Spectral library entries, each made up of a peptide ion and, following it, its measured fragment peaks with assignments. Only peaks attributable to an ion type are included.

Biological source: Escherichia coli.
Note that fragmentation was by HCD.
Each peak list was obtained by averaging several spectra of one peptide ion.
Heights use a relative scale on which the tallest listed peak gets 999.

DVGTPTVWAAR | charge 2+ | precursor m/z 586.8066
```
(131.081, 63) = internal GT-CO;
(159.076, 155) = internal GT;
(175.119, 250) = y1;
(187.108, 966) = a2;
(215.102, 376) = b2;
(246.156, 45) = y2;
(272.123, 241) = b3;
(317.193, 55) = y3;
(400.724, 156) = y7^2;
(470.753, 136) = y9-H2O^2;
(503.273, 171) = y4;
(602.341, 117) = y5;
(703.389, 134) = y6;
(800.440, 999) = y7;
(940.498, 73) = y9-H2O;
(958.511, 351) = y9
```
Confidence: almost certain

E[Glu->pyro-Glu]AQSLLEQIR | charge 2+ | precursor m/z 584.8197
```
(84.045, 167) = a1;
(86.097, 766) = imm. L/I;
(101.072, 323) = imm. Q;
(155.082, 131) = a2;
(175.120, 317) = y1;
(183.077, 134) = b2;
(200.104, 101) = internal AQ;
(288.204, 125) = y2;
(311.136, 446) = b3;
(380.157, 792) = b4-H2O;
(398.167, 261) = b4;
(416.263, 244) = y3;
(493.242, 206) = b5-H2O;
(545.306, 572) = y4;
(658.390, 999) = y5;
(771.473, 239) = y6;
(858.506, 316) = y7
```
Confidence: almost certain

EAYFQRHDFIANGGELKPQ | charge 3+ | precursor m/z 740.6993
```
(173.093, 174) = a2;
(183.078, 90) = b2-H2O;
(201.088, 176) = b2;
(227.104, 114) = y2-NH3;
(242.188, 184) = internal LK;
(244.131, 999) = y2;
(357.176, 94) = internal GGEL;
(358.138, 153) = internal NGGE;
(364.144, 90) = b3;
(372.222, 132) = y3;
(515.235, 451) = b8-H2O^2;
(515.729, 285) = b8-NH3^2;
(524.237, 716) = b8^2;
(588.762, 203) = b9-H2O^2;
(597.767, 446) = b9^2;
(654.299, 124) = b10^2;
(728.400, 139) = y7;
(795.372, 109) = b6;
(842.432, 188) = y8;
(859.898, 122) = b15-NH3^2;
(868.393, 150) = b15^2;
(913.443, 184) = y9;
(1047.456, 239) = b8;
(1194.508, 178) = b9;
(1307.596, 89) = b10
```
Confidence: almost certain